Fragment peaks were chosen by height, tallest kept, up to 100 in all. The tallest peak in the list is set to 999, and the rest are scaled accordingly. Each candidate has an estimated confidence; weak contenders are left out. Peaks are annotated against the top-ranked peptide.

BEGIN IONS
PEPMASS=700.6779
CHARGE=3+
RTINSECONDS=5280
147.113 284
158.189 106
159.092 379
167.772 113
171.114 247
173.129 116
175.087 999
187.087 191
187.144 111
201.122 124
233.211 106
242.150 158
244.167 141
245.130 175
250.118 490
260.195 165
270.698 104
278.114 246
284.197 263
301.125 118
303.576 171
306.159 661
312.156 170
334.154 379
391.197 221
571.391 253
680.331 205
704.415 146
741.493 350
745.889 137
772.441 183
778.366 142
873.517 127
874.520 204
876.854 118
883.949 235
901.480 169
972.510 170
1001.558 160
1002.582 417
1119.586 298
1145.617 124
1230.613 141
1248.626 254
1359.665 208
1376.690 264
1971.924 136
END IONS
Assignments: 147.113: y1+ +K | 260.195: y2+ +L | 187.144: y3++ +L | 772.441: y6+ +HFD | 901.480: y7+ +E | 972.510: y8+ +A | 1119.586: y9+ +F | 1248.626: y10+ +E | 1376.690: y11+ +Q | 883.949: y14++ +NYL | 334.154: b2+ +FW | 1230.613: y10-H2O+ | 1359.665: y11-NH3+ | 680.331: y11-NH3++ | 306.159: a2+ | 391.197: NYL internal | 159.092: immonium W
Best match: FWNYLQEFAEHFDLLK [99%]
Modified residues: none | Calculated monoisotopic mass: 2099.0153 Da | Precursor mass error: -1.6 ppm | Share of listed intensity explained: 41% | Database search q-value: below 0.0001 | Protein: Flavin-containing monooxygenase (FMO4, G5E5J8)

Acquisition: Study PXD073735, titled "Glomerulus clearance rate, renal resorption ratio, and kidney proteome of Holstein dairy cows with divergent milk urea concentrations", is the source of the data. The sample was sourced from Bos taurus. Sample details: strain: German Holstein; material: kidney cortex and medulla; medium: total mixed ration, 15% crude protein. Enzyme used for proteolysis: trypsin. What were the spectra measured on? Q Exactive HF.